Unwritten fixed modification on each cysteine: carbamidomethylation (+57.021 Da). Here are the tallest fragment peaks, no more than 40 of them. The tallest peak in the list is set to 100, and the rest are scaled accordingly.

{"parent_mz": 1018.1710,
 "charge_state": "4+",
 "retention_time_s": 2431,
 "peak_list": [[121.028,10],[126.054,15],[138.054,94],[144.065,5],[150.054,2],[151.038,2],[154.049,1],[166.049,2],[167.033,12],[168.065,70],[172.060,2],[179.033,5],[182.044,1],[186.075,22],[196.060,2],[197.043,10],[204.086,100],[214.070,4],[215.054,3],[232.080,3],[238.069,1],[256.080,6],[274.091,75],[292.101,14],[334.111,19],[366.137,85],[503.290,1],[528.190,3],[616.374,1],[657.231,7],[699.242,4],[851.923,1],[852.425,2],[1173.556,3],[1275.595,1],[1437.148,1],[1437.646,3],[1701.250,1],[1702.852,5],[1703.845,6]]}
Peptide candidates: none found
Precursor neutral mass: 4068.655 Da

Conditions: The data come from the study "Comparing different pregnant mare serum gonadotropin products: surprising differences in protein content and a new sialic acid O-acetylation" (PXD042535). The sample analysed here came from Equus caballus. Experimental condition: material: pregnant mare serum gonadotropin product; product: company B. The peptides result from digestion with trypsin. The data come from Q Exactive.